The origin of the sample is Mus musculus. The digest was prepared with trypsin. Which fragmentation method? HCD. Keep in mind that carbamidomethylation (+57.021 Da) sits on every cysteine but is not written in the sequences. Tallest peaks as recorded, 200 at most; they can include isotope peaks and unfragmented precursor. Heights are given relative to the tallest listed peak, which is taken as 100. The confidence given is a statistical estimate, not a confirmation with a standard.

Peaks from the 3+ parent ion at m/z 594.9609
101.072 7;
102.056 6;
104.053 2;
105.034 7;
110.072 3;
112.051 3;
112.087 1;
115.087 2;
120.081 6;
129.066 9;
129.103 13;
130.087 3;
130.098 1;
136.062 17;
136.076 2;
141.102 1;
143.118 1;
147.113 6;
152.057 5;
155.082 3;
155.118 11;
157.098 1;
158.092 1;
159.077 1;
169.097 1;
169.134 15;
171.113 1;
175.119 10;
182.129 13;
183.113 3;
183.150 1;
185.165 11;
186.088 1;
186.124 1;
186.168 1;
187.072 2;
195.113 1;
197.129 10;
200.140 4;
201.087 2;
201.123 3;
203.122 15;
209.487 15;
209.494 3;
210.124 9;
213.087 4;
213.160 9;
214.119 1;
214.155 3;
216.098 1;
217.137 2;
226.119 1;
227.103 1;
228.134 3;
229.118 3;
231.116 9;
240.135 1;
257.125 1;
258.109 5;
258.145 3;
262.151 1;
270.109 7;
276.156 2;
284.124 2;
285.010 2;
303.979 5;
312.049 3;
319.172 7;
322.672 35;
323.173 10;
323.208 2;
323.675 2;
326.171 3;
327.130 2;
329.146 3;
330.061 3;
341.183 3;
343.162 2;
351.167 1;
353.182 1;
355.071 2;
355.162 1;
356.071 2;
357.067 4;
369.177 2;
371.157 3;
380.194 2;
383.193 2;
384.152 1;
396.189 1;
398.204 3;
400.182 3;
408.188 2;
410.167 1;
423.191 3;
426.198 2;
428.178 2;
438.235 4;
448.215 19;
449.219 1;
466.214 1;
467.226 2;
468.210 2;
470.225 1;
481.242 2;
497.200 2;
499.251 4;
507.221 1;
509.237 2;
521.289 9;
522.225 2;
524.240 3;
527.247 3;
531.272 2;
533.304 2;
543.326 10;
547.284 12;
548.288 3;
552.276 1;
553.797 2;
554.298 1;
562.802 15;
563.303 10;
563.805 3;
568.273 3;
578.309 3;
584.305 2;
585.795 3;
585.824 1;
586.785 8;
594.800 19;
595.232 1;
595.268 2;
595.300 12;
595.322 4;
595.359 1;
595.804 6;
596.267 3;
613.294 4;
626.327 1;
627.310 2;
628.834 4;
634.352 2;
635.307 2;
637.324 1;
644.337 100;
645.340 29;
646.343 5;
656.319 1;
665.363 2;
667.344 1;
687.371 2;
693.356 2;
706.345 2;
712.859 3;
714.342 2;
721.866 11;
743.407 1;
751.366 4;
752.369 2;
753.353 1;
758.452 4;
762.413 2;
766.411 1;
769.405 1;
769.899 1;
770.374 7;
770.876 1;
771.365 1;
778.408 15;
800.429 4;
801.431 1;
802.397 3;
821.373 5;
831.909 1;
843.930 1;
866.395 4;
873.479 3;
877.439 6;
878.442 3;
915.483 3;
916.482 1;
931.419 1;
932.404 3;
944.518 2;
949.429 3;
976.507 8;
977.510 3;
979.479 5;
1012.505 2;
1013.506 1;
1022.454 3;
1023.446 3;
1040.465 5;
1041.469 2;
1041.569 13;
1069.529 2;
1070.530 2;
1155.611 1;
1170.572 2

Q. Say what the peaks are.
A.
| m/z | ion |
|---|---|
| 175.119 | y1 +R |
| 262.151 | y2 +S |
| 319.172 | y3 +G |
| 448.215 | y4 +E |
| 547.284 | y5 +V |
| 644.337 | y6 +P |
| 322.672 | y6^2+ |
| 743.407 | y7 +V |
| 800.429 | y8 +G |
| 1012.505 | y10 +PD |
| 1069.529 | y11 +G |
| 1170.572 | y12 +T |
| 585.795 | y12^2+ |
| 552.276 | y17^3+ |
| 129.066 | b2 +GA |
| 258.109 | b3 +E |
| 329.146 | b4 +A |
| 400.182 | b5 +A |
| 613.294 | b7 +NV |
| 714.342 | b8 +T |
| 771.365 | b9 +G |
| 1040.465 | b12 +PDG |
| 158.092 | y1-17 |
| 216.098 | y4-17^2+ |
| 626.327 | y6-18 |
| 627.310 | y6-17 |
| 497.200 | b6-17 |
| 753.353 | b9-18 |
| 1022.454 | b12-18 |
| 101.072 | a2 |
| 240.135 | int. VTG-18 |
| 257.125 | int. AAN |
| 258.145 | int. VTG |
| 270.109 | int. GPD |
| 326.171 | int. PVE |
| 327.130 | int. GPDG |
| 343.162 | int. AEAA |
| 369.177 | int. PDGV |
| 371.157 | int. TGPD |
| 383.193 | int. PVEG |
| 470.225 | int. PVEGS |
| 102.056 | imm(E) |
| 112.087 | imm(R-17) |
| 323.173 | y6^2+ isotope |
| 323.675 | y6^2+ 2nd isotope |
| 449.219 | y4 isotope |
| 548.288 | y5 isotope |
| 645.340 | y6 isotope |
| 646.343 | y6 2nd isotope |
| 801.431 | y8 isotope |
| 1013.506 | y10 isotope |
| 1041.469 | b12 isotope |
| 1070.530 | y11 isotope |

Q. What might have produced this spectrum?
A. GAEAANVTGPDGVPVEGSR
Probability correct: 99%